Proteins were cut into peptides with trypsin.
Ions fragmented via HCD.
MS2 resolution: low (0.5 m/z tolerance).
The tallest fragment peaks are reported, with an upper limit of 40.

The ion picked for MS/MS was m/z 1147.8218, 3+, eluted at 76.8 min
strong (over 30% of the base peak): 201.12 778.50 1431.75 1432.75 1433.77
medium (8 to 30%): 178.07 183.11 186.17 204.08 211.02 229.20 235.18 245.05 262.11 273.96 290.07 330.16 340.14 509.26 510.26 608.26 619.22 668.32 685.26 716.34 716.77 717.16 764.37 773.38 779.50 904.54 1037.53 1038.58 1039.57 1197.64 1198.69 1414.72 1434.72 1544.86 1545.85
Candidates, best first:
1. EVEC[Carbamidomethyl]TTYSEIC[Carbamidomethyl]TMEYLPHC[Carbamidomethyl]GSDGIVYGNR with an M+1 precursor (more likely than not)
2. EVEC[Carbamidomethyl]TTYSEIC[Carbamidomethyl]TMEYIPHC[Carbamidomethyl]GSDGIVYGN[Deamidated]R (less likely)
Observed mass: 3440.444 Da (M+1 peak)
Marked peaks for the first candidate: a2 201.12; b2 229.20; a3 330.16; b3-H2O 340.14; y4 509.26; y5 608.26; b5 619.22; y13 2+ 716.34; y7 778.50; y7 iso1 779.50; y10 1037.53; y11 1197.64; y13-NH3 1414.72; y13 1431.75; y14 1544.86; y14 iso1 1545.85